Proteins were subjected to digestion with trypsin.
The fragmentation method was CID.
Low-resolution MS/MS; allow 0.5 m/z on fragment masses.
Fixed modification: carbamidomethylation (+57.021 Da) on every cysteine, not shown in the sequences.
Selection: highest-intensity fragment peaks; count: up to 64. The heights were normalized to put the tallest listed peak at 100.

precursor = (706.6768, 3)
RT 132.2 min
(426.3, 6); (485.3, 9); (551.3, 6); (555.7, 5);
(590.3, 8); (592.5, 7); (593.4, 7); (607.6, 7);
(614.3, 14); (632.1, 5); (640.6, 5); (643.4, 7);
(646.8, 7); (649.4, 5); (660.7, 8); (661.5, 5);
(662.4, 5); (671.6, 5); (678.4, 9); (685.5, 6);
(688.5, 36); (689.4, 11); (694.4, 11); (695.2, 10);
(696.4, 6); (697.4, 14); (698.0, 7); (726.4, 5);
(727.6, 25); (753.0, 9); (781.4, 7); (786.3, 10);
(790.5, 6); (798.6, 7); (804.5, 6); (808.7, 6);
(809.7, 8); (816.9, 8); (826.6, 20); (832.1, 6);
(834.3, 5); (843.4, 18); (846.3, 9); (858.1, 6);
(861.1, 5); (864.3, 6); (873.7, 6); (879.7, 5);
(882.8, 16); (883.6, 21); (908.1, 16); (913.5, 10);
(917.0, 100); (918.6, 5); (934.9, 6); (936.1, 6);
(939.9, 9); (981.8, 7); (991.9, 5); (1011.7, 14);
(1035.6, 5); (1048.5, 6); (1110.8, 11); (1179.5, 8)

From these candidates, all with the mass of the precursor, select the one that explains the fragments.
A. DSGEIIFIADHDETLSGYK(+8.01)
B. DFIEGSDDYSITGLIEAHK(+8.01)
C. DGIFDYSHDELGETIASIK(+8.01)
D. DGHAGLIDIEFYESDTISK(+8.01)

It is C, DGIFDYSHDELGETIASIK(+8.01). Matching b and y ions: 2 for A, 2 for B, 16 for C and 4 for D.

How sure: almost certain, 99%
Peaks accounted for:
y4: 426.3
b10(2+): 590.3
y11(2+): 592.5
y6: 640.6
b11(2+): 646.8
y14(2+): 786.3
b14(2+): 790.5
y8: 826.6
y15(2+): 843.4
b16(2+): 882.8
y16-H2O(2+): 908.1
y16(2+): 917.0
y9: 939.9
b10: 1179.5